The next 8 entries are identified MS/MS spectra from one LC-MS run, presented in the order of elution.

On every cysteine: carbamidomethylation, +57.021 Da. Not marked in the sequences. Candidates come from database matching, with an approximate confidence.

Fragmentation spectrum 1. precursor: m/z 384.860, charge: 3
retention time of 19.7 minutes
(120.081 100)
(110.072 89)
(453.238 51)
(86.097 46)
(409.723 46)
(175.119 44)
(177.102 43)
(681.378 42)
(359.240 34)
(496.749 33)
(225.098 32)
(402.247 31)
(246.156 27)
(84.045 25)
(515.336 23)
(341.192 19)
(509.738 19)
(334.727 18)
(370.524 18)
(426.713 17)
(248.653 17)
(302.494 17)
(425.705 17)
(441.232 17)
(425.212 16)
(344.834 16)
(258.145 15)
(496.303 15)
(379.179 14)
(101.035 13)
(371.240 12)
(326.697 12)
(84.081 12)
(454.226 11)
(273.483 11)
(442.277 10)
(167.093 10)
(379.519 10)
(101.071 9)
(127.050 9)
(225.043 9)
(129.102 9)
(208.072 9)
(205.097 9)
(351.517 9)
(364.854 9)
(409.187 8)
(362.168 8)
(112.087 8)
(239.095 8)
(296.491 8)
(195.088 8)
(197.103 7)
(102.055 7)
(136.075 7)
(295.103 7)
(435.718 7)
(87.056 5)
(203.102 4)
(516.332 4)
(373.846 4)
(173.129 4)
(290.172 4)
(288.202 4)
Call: (carb)-GFSHGQHLAR
Chance of being right: 0.99
Chemical formula: C49H73N19O14; Share of listed intensity explained: 57%; Precursor neutral mass: 1151.558 Da
Explained peaks:
m/z 84.045: imm. Q-17
m/z 86.097: imm. L/I
m/z 101.035: b1
m/z 101.071: imm. Q
m/z 110.072: imm. H
m/z 112.087: imm. R-17
m/z 120.081: imm. F
m/z 167.093: int(HG-28)
m/z 175.119: y1
m/z 195.088: int(HG)
m/z 197.103: int(SH-28)
m/z 225.098: int(SH)
m/z 246.156: y2
m/z 248.653: y4^2
m/z 273.483: y7^3
m/z 302.494: y8^3
m/z 341.192: y6^2
m/z 351.517: y9^3
m/z 359.240: y3
m/z 409.723: y7^2
m/z 453.238: y8^2
m/z 496.303: y4
m/z 681.378: y6

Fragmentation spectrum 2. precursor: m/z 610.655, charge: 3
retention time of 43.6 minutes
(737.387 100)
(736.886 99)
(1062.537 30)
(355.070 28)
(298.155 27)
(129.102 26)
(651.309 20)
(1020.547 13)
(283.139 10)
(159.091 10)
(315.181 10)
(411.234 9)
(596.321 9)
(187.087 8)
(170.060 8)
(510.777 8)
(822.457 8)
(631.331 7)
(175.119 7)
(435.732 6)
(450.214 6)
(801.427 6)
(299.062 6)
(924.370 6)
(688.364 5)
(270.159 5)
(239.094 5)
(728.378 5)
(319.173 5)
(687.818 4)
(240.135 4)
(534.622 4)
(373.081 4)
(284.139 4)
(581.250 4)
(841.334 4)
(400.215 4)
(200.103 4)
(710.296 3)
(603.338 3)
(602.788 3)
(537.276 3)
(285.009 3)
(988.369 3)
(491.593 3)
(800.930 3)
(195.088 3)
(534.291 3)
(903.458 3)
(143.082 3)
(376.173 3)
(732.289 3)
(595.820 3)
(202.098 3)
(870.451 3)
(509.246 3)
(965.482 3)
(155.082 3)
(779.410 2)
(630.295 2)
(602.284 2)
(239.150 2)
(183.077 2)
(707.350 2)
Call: (carb)-WKPGQKPWKPSYER
Chance of being right: 0.99
Chemical formula: C86H124N24O21; Share of listed intensity explained: 55%; Precursor neutral mass: 1828.943 Da
Explained peaks:
m/z 159.091: imm. W
m/z 175.119: y1
m/z 202.098: a1
m/z 283.139: int(PGQ)
m/z 411.234: int(KPGQ)
m/z 491.593: y12^3
m/z 534.291: y13^3
m/z 534.622: y13^3 iso1
m/z 595.820: y9^2
m/z 596.321: int(PWKPS)
m/z 651.309: y5
m/z 688.364: y11^2
m/z 728.378: y12-17^2
m/z 736.886: y12^2
m/z 737.387: y12^2 iso1
m/z 779.410: y6
m/z 800.930: y13^2
m/z 965.482: y7
m/z 1062.537: y8

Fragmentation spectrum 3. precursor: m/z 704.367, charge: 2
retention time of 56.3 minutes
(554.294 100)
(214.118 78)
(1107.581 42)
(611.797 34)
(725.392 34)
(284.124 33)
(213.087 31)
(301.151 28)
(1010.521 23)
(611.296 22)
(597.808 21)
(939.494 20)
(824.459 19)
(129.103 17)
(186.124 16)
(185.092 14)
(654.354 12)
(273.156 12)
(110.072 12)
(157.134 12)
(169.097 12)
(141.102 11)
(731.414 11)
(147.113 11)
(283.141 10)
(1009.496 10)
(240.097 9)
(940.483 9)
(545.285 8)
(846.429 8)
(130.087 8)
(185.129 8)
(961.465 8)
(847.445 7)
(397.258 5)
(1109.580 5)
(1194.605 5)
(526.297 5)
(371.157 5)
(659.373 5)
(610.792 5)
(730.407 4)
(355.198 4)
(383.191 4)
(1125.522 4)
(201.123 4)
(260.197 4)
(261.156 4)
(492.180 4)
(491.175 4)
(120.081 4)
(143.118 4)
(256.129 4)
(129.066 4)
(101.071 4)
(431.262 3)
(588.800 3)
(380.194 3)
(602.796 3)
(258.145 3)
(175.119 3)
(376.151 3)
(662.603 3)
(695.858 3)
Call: (carb)-GLSPADVAQEHLK
Chance of being right: 0.99
Chemical formula: C60H98N18O21; Share of listed intensity explained: 71%; Precursor neutral mass: 1406.719 Da
Explained peaks:
m/z 101.071: imm. Q
m/z 110.072: imm. H
m/z 129.103: y1-18
m/z 130.087: y1-17
m/z 141.102: int(PA-28)
m/z 147.113: y1
m/z 169.097: int(PA)
m/z 185.092: int(SP)
m/z 186.124: a2
m/z 201.123: int(LS)
m/z 214.118: b2
m/z 256.129: int(SPA)
m/z 260.197: y2
m/z 273.156: a3
m/z 283.141: b3-18
m/z 284.124: int(PAD)
m/z 301.151: b3
m/z 371.157: int(SPAD)
m/z 380.194: b4-18
m/z 383.191: int(PADV)
m/z 397.258: y3
m/z 526.297: y4
m/z 545.285: y10-18^2
m/z 554.294: y10^2
m/z 588.800: y11-18^2
m/z 597.808: y11^2
m/z 654.354: y5
m/z 695.858: precursor-17^2
m/z 725.392: y6
m/z 824.459: y7
m/z 939.494: y8
m/z 1010.521: y9
m/z 1107.581: y10
m/z 1194.605: y11

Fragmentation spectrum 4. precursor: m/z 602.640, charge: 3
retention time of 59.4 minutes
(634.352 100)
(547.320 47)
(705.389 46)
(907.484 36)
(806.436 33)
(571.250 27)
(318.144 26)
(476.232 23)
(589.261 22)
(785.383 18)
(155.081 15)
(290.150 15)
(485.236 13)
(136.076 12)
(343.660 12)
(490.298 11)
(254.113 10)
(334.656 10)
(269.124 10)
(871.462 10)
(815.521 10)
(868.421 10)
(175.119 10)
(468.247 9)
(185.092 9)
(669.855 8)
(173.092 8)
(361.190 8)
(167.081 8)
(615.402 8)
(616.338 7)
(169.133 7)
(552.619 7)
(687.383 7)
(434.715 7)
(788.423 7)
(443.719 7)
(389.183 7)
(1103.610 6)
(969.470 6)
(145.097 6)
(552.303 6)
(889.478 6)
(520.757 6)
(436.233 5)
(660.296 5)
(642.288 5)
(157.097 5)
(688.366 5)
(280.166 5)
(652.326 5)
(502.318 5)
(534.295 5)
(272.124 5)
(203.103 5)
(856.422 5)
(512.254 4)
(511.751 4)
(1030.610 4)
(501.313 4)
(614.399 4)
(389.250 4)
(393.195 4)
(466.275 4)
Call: (carb)-APGYPSSPVTTASGTTLR
Chance of being right: 0.99
Chemical formula: C77H124N22O28; Share of listed intensity explained: 62%; Precursor neutral mass: 1804.898 Da
Explained peaks:
m/z 136.076: imm. Y
m/z 145.097: int(TA-28)
m/z 155.081: int(PG)
m/z 157.097: int(PS-28)
m/z 167.081: int(PS-18)
m/z 173.092: int(TA)
m/z 175.119: y1
m/z 185.092: int(PS)
m/z 203.103: int(TT)
m/z 254.113: int(PSS-18)
m/z 269.124: b3
m/z 272.124: int(PSS)
m/z 318.144: int(PGY)
m/z 389.250: y3
m/z 468.247: int(PSSPV)
m/z 490.298: y4
m/z 547.320: y5
m/z 552.303: y11^2
m/z 589.261: int(PGYPSS)
m/z 616.338: y6-18
m/z 634.352: y6
m/z 687.383: y7-18
m/z 688.366: y7-17
m/z 705.389: y7
m/z 788.423: y8-18
m/z 806.436: y8
m/z 889.478: y9-18
m/z 907.484: y9
m/z 1103.610: y11

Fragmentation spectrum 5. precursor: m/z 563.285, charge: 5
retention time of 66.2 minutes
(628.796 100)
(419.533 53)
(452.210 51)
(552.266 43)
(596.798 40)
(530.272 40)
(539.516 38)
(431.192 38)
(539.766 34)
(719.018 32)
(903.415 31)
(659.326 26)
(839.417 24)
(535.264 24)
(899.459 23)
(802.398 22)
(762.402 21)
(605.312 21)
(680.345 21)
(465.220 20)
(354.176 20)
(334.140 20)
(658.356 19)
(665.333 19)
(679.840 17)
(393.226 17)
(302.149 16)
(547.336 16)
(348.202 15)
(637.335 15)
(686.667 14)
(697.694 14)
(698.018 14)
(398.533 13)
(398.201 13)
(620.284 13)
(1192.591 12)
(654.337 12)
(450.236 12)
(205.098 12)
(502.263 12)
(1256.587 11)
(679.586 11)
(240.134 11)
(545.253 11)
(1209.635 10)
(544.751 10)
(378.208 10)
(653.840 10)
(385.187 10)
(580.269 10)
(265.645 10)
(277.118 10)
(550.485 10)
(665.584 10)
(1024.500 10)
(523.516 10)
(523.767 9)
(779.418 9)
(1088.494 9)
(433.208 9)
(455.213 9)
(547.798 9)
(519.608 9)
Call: PGFEVKPPELDPLHPAANPM(ox)EHFAR
Chance of being right: 0.99
Chemical formula: C128H190N34O36S; Share of listed intensity explained: 70%; Precursor neutral mass: 2811.389 Da
Explained peaks:
m/z 205.098: int(GF)
m/z 240.134: int(PAA)
m/z 265.645: y4^2
m/z 277.118: int(FE)
m/z 302.149: b3
m/z 334.140: int(GFE)
m/z 348.202: int(PLH)
m/z 354.176: int(PAAN)
m/z 378.208: b7^2
m/z 393.226: y3
m/z 419.533: y11^3
m/z 431.192: b4
m/z 433.208: int(GFEV)
m/z 452.210: y7^2
m/z 455.213: int(PELD)
m/z 465.220: y12^3
m/z 519.608: b14^3
m/z 535.264: y14^3
m/z 544.751: y9^2
m/z 545.253: y9^2 iso1
m/z 547.798: b10^2
m/z 550.485: precursor-64^5
m/z 552.266: int(PPELD)
m/z 580.269: y10^2
m/z 596.798: b11-17^2
m/z 605.312: b11^2
m/z 620.284: y11-17^2
m/z 628.796: y11^2
m/z 637.335: b18^3
m/z 653.840: b12^2
m/z 654.337: b12^2 iso1
m/z 658.356: b6
m/z 659.326: y5
m/z 686.667: y18^3
m/z 719.018: y19^3
m/z 802.398: y14^2
m/z 839.417: y7-64
m/z 903.415: y7
m/z 1024.500: y9-64
m/z 1088.494: y9
m/z 1192.591: b11-17
m/z 1256.587: y11

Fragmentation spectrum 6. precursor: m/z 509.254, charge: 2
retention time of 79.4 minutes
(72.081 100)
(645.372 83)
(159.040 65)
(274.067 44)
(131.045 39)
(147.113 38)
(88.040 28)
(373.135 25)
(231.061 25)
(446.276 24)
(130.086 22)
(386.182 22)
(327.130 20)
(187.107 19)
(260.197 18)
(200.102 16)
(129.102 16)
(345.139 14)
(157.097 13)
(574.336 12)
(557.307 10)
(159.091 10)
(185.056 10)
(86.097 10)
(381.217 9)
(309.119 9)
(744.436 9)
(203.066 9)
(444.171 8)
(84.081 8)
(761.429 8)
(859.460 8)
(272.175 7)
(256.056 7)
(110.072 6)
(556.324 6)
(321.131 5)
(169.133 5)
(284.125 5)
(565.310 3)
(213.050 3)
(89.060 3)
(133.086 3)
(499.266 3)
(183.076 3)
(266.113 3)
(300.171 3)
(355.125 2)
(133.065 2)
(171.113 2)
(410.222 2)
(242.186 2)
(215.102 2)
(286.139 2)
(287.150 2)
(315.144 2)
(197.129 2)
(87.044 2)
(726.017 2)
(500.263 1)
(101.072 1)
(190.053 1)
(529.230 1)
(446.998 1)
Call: (carb)-DDVAQWLK
Chance of being right: 0.99
Chemical formula: C45H68N12O15; Share of listed intensity explained: 81%; Precursor neutral mass: 1016.493 Da
Explained peaks:
m/z 72.081: imm. V
m/z 84.081: imm. K-17
m/z 86.097: imm. L/I
m/z 88.040: imm. D
m/z 101.072: imm. Q
m/z 129.102: y1-18
m/z 130.086: y1-17
m/z 131.045: a1
m/z 147.113: y1
m/z 159.040: b1
m/z 159.091: imm. W
m/z 171.113: int(VA)
m/z 187.107: int(DV-28)
m/z 200.102: int(AQ)
m/z 215.102: int(DV)
m/z 242.186: y2-18
m/z 256.056: b2-18
m/z 260.197: y2
m/z 272.175: int(WL-28)
m/z 274.067: b2
m/z 286.139: int(DVA)
m/z 287.150: int(QW-28)
m/z 300.171: int(WL)
m/z 315.144: int(QW)
m/z 345.139: a3
m/z 355.125: b3-18
m/z 373.135: b3
m/z 386.182: int(AQW)
m/z 444.171: b4
m/z 446.276: y3
m/z 499.266: int(AQWL)
m/z 556.324: y4-18
m/z 557.307: y4-17
m/z 574.336: y4
m/z 645.372: y5
m/z 744.436: y6
m/z 859.460: y7

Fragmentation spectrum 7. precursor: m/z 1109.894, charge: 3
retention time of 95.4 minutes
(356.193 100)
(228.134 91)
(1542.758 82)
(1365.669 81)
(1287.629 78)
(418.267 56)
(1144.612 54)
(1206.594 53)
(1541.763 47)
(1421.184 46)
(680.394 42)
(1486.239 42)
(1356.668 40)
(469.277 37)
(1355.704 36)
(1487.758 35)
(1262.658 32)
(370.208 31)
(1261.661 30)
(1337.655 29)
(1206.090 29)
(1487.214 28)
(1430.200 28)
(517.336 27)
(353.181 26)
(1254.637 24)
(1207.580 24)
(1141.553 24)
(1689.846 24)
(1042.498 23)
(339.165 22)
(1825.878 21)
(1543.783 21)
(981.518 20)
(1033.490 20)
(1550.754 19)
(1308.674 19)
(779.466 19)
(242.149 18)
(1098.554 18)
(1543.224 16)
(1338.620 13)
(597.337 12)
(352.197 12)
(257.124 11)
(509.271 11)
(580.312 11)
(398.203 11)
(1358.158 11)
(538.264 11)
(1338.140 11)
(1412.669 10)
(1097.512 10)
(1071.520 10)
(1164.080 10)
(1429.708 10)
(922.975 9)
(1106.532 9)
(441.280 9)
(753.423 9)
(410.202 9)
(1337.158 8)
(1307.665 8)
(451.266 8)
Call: VQQLQGVYSLQEQHFWTLCSDVYVGTLK selected as M+1
Chance of being right: 0.90
Chemical formula: C151H228N38O45S; Share of listed intensity explained: 71%; Precursor neutral mass: 3326.660 Da (M+1 peak)
Explained peaks:
m/z 228.134: b2
m/z 242.149: int(QL)
m/z 257.124: int(QQ)
m/z 339.165: b3-17
m/z 356.193: b3
m/z 370.208: int(QQL)
m/z 418.267: y4
m/z 441.280: a4
m/z 451.266: b4-18
m/z 469.277: b4
m/z 517.336: y5
m/z 580.312: b5-17
m/z 597.337: b5
m/z 680.394: y6
m/z 753.423: b7
m/z 779.466: y7
m/z 981.518: y9
m/z 1033.490: y17-17^2
m/z 1097.512: y18-17^2
m/z 1141.553: y10
m/z 1206.090: y20^2
m/z 1206.594: y20^2 iso1
m/z 1254.637: y11
m/z 1287.629: y21^2
m/z 1337.158: y22^2
m/z 1337.655: y22^2 iso1
m/z 1355.704: y12
m/z 1356.668: b12-17
m/z 1365.669: y23^2
m/z 1421.184: y24-17^2
m/z 1429.708: y24^2
m/z 1430.200: y24^2 iso1
m/z 1486.239: y25^2
m/z 1541.763: y13
m/z 1542.758: y13 iso1
m/z 1825.878: y15

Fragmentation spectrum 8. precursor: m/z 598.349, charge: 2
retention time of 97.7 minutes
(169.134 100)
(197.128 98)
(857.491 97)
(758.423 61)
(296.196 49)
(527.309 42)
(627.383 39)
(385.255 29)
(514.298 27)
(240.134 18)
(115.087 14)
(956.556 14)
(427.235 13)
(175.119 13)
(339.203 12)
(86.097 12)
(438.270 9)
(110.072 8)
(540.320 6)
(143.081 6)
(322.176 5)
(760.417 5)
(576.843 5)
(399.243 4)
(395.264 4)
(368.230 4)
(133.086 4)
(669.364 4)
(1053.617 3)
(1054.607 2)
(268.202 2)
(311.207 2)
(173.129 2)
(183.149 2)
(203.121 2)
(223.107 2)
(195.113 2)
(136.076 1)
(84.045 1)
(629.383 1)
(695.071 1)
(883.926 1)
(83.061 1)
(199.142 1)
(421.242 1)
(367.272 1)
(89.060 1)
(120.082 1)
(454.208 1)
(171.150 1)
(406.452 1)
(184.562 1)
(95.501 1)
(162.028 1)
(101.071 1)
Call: (carb)-VPVVMLEPIR
Chance of being right: 0.99
Chemical formula: C54H94N14O14S; Share of listed intensity explained: 91%; Precursor neutral mass: 1194.683 Da
Explained peaks:
m/z 84.045: imm. E-18
m/z 86.097: imm. L/I
m/z 115.087: a1
m/z 143.081: b1
m/z 169.134: int(PV-28)
m/z 171.150: int(VV-28)
m/z 175.119: y1
m/z 197.128: int(PV)
m/z 199.142: int(VV)
m/z 240.134: b2
m/z 296.196: int(PVV)
m/z 311.207: a3
m/z 339.203: b3
m/z 368.230: y3-17
m/z 385.255: y3
m/z 427.235: int(PVVM)
m/z 438.270: b4
m/z 514.298: y4
m/z 527.309: y9^2
m/z 540.320: int(PVVML)
m/z 627.383: y5
m/z 669.364: int(PVVMLE)
m/z 758.423: y6
m/z 857.491: y7
m/z 956.556: y8
m/z 1053.617: y9

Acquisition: Sample: Homo sapiens. Proteins were proteolysed with trypsin. The data were collected using HCD fragmentation.